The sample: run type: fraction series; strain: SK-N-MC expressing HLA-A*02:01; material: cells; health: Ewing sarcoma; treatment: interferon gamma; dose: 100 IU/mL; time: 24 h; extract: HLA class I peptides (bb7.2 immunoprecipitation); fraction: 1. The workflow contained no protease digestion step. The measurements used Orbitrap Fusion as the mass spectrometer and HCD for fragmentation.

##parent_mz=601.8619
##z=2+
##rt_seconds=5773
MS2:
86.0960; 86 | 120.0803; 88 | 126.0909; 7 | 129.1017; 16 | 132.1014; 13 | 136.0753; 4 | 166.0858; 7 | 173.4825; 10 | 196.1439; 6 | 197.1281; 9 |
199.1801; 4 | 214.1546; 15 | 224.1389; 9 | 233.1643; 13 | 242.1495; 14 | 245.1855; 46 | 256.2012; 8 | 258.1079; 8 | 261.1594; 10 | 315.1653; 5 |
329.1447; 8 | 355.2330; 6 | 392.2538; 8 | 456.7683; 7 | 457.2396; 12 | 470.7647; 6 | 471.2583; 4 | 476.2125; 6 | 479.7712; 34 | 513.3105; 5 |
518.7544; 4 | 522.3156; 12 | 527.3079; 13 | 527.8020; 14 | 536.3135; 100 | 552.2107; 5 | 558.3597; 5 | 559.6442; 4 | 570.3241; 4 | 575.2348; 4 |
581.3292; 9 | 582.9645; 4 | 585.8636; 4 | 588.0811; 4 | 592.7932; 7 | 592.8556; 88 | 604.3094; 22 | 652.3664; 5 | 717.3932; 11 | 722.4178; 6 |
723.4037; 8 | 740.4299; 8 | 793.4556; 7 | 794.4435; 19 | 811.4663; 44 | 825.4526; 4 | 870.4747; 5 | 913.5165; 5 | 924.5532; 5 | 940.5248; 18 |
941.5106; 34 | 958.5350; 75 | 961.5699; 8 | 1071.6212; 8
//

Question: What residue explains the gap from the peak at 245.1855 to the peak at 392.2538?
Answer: Gap of 147.0683 observed, consistent with residue mass 147.0684 for phenylalanine (F).

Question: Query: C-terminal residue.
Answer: Leucine or isoleucine (L/I)

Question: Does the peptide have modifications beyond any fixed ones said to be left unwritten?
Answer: No, none to report.

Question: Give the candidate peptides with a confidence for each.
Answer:
#1 QLLKDAAAFLL [0.99]

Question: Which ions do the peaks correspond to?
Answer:
132.1014,y1 +L
245.1855,y2 +L
392.2538,y3 +F
961.5699,y9
242.1495,b2 +QL
355.2330,b3 +L
740.4299,b7
811.4663,b8 +A
958.5350,b9 +F
479.7712,b9(2+)
1071.6212,b10 +L
536.3135,b10(2+)
224.1389,b2-H2O
581.3292,b5-NH3
652.3664,b6-NH3
722.4178,b7-H2O
723.4037,b7-NH3
793.4556,b8-H2O
794.4435,b8-NH3
940.5248,b9-H2O
941.5106,b9-NH3
470.7647,b9-H2O(2+)
471.2583,b9-NH3(2+)
527.3079,b10-H2O(2+)
527.8020,b10-NH3(2+)
214.1546,a2
592.8556,prec-H2O(2+)
233.1643,int(FL-CO)
258.1079,int(DAA)
261.1594,int(FL)
315.1653,int(KDA)
329.1447,int(DAAA)
86.0960,L/I immonium
120.0803,F immonium

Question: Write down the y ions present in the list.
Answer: y1, y2, y3 and y9.

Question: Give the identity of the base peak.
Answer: m/z 536.3135 is due to b10(2+), that is, the first 10 residues (QLLKDAAAFL), charge 2+.